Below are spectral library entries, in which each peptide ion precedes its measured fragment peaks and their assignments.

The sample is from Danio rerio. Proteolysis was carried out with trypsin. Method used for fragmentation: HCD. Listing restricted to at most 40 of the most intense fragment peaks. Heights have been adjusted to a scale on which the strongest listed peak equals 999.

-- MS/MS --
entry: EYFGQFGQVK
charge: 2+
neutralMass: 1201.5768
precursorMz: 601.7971
|m/z|RelativeIntensity|assignment|
|-----|-----|-----|
|129.103|203|y1-H2O+|
|130.087|188|y1-NH3+|
|136.076|999|Imm-Y|
|147.113|339|y1+|
|175.119|129||
|186.088|128|internal-GQ|
|187.072|92||
|205.098|92|internal-FG|
|207.113|369||
|216.098|106||
|217.082|76||
|219.026|136||
|235.108|94||
|237.037|132||
|237.124|85||
|246.182|114|y2+|
|247.108|304||
|260.198|96||
|265.032|168||
|265.119|732|a2+|
|283.145|98||
|293.114|146|b2+|
|312.178|111||
|319.112|103||
|333.156|289|internal-FGQ|
|409.195|211||
|422.172|93|b3-H2O+|
|431.262|227|y4+|
|522.279|89||
|563.281|124||
|578.331|346|y5+|
|593.317|103||
|678.309|108||
|689.364|88|y6-NH3+|
|706.389|97|y6+|
|746.385|97|y7-NH3+|
|763.411|583|y7+|
|825.377|169||
|910.481|345|y8+|
|988.441|85||
Confidence in the match: very high, 99%

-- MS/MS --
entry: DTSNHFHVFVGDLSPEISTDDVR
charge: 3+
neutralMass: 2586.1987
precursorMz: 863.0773
|m/z|RelativeIntensity|assignment|
|-----|-----|-----|
|199.108|121|internal-PE-CO|
|219.150|70|internal-VF-CO|
|227.103|244|internal-PE|
|247.145|79|internal-VF|
|274.188|553|y2+|
|314.136|64|internal-SPE|
|389.215|106|y3+|
|406.179|62||
|419.193|67|internal-FVGD|
|420.175|199|b7++|
|455.713|95||
|469.711|269|b8++|
|516.255|196|y9++|
|529.248|97||
|543.245|273|b9++|
|555.217|57|b5+|
|592.779|125|b10++|
|605.291|77|y5+|
|621.290|66|b11++|
|670.295|64|b12-NH3++|
|678.804|550|b12++|
|692.323|349|y6+|
|702.286|98|b6+|
|770.356|56|b14-NH3++|
|778.862|58|b14++|
|805.407|336|y7+|
|811.350|54|a7+|
|839.345|266|b7+|
|934.450|190|y8+|
|938.414|282|b8+|
|1031.503|999|y9+|
|1085.483|125|b9+|
|1118.536|335|y10+|
|1184.550|97|b10+|
|1231.620|81|y11+|
|1356.601|149|b12+|
|1403.670|145|y13+|
|1538.708|66|b14-H2O+|
|1539.706|79|b14-H2O+ isotope|
|1556.718|59|b14+|
Confidence in the match: very high, 99%

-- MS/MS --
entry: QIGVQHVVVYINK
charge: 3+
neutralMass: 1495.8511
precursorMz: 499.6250
|m/z|RelativeIntensity|assignment|
|-----|-----|-----|
|171.077|219||
|172.116|176||
|173.129|197||
|175.119|195||
|188.104|451||
|197.129|999||
|198.088|361||
|214.156|489|a2+|
|216.099|823||
|217.138|297||
|225.124|172|b2-NH3+|
|226.119|303||
|227.222|213||
|242.151|179|b2+|
|244.130|227|y2-NH3+|
|249.099|173||
|249.160|352||
|259.075|227||
|261.157|673|y2+|
|263.139|172||
|277.156|190||
|280.097|533||
|297.156|305||
|315.167|267||
|323.178|354|b6-H2O++|
|372.712|286|b7-H2O++|
|374.241|215|y3+|
|390.145|202||
|422.247|250|b8-H2O++|
|471.782|225|b9-H2O++|
|508.290|332|b5-H2O+|
|521.285|220||
|537.305|284|y4+|
|595.296|343||
|636.374|300|y5+|
|645.349|269|b6-H2O+|
|719.429|172||
|722.385|237||
|735.442|346|y6+|
|834.511|185|y7+|
Confidence in the match: very high, 99%

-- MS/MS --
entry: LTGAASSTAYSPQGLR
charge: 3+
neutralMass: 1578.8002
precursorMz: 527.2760
|m/z|RelativeIntensity|assignment|
|-----|-----|-----|
|152.107|57||
|157.098|56||
|159.077|80|internal-TG|
|169.134|110||
|175.119|162|y1+|
|187.145|296|a2+|
|200.104|60|internal-GAA|
|207.113|71||
|213.160|169||
|215.140|176|b2+|
|223.109|72|internal-YS-CO|
|226.120|86|internal-PQ|
|227.217|59||
|230.114|126|internal-TGA|
|251.103|61|internal-YS|
|254.151|79|b3-H2O+|
|285.672|465|y5++|
|301.151|74|internal-TGAA|
|327.168|79||
|329.188|59|y6++|
|345.226|176|y3+|
|414.237|64|b5+|
|456.256|60|y4-NH3+|
|462.232|64||
|473.284|193|y4+|
|483.258|66|b6-H2O+|
|553.312|80|y5-NH3+|
|570.337|999|y5+|
|577.258|87||
|613.760|71||
|653.332|76||
|657.370|646|y6+|
|671.341|67|b8-H2O+|
|724.366|62||
|742.377|69|b9-H2O+|
|802.424|63|y7-H2O+|
|820.434|559|y7+|
|891.470|179|y8+|
|992.518|59|y9+|
|1079.554|68|y10+|
Confidence in the match: very high, 99%

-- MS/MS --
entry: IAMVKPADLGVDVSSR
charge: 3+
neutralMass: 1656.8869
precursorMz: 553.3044
|m/z|RelativeIntensity|assignment|
|-----|-----|-----|
|157.098|66|internal-GV|
|157.134|405|a2+|
|173.129|637||
|175.090|72|internal-AM-CO|
|175.119|115|y1+|
|185.129|387|b2+|
|187.108|64|internal-VS|
|201.124|212||
|203.085|163|internal-AM|
|203.122|96||
|227.228|95||
|228.171|179|internal-VK|
|258.145|84||
|284.125|113|internal-PAD|
|316.170|130|b3+|
|332.158|63|y3-NH3+|
|349.184|241|y3+|
|412.220|64|internal-KPAD|
|415.239|64|b4+|
|448.253|450|y4+|
|457.898|86||
|558.293|118|y11++|
|563.280|841|y5+|
|582.327|97||
|622.337|166|y12++|
|637.817|138||
|662.348|142|y6+|
|686.343|191||
|719.370|445|y7+|
|729.859|275||
|772.911|64|y15++|
|773.409|83|y15++ isotope|
|826.452|140|b8+|
|832.453|155|y8+|
|947.482|95|y9+|
|996.556|107|b10+|
|1018.516|94|y10+|
|1070.480|65||
|1097.563|64|y11-H2O+|
|1115.572|999|y11+|
Confidence in the match: very high, 99%